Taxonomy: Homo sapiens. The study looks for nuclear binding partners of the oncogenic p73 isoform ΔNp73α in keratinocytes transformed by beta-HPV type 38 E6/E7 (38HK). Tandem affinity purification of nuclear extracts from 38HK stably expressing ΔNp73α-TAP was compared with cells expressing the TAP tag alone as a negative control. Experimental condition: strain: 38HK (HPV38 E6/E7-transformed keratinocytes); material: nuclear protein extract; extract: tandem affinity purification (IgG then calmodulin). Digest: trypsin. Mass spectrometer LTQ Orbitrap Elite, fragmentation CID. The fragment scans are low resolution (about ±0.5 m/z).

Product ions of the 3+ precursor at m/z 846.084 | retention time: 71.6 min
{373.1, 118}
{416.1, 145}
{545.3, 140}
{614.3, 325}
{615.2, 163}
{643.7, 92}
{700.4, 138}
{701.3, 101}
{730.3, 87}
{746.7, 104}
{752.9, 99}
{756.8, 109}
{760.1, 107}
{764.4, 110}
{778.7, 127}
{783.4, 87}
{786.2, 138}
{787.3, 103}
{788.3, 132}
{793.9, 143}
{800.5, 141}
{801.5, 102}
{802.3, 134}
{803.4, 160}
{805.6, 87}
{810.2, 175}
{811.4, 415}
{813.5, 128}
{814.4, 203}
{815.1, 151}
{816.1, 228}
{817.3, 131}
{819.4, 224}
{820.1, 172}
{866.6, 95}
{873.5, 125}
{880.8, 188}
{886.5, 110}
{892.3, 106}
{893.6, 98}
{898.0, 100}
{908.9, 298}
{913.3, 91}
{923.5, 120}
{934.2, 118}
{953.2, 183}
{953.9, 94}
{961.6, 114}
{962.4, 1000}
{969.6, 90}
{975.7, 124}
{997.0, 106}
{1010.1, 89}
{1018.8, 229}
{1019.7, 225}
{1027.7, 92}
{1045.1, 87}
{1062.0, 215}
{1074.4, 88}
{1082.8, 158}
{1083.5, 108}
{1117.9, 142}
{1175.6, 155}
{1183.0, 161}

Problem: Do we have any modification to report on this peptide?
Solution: Modified: yes (carbamylation on the N-terminus).

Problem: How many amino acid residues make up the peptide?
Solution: 22 residues.

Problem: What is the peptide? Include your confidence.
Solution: [Carbamyl]-QNSQLPAQVQNGPSQEELEIQR (fairly confident, 85%)

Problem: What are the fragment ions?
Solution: 416.1 is y3, 545.3 is y4, 700.4 is y12(2+), 913.3 is y16(2+), 962.4 is y17(2+), 1082.8 is y19(2+), 1183.0 is y21(2+), 373.1 is b3, 614.3 is b5, 764.4 is y13(2+) or b7-H2O, 615.2 is b5 13C